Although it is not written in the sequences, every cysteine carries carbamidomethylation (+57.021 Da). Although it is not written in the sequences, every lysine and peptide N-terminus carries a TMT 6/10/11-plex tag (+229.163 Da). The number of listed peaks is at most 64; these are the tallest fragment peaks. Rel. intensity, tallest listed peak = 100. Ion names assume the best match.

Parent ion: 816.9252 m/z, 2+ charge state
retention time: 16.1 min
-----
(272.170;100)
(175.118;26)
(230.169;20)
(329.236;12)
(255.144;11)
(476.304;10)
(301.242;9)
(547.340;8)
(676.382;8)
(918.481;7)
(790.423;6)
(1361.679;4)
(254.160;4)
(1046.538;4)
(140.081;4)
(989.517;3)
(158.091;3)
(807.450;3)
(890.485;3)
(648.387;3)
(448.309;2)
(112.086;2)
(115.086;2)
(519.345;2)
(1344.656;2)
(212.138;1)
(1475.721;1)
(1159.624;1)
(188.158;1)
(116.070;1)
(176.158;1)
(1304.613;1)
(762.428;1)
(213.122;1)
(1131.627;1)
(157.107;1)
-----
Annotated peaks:
y2 272.170
y1 175.118
cleaved tag 230.169
b1 329.236
y2-NH3 255.144
b2 476.304
a1 301.242
b3 547.340
b4 676.382
b6 918.481
b5 790.423
b11 1361.679
y2-H2O 254.160
b8 1046.538
b7 989.517
y1-NH3 158.091
a6 890.485
a4 648.387
a2 448.309
imm(R-NH3) 112.086
a3 519.345
b11-NH3 1344.656
b9 1159.624
y12 1304.613
a5 762.428
a9 1131.627
y1-H2O 157.107
Likeliest peptide: VFAENQAGLSDPR (confidence 0.99)
Modified residues: only the fixed ones; Calculated monoisotopic mass: 1631.8470 Da; Precursor mass error: -6.8 ppm; Backbone bonds with an ion: 11 of 12; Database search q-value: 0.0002; Precursor neutral mass: 1631.836 Da; Residues whose order the peaks leave open: S10-D11

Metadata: Protease used: trypsin. Fragmentation technique: HCD.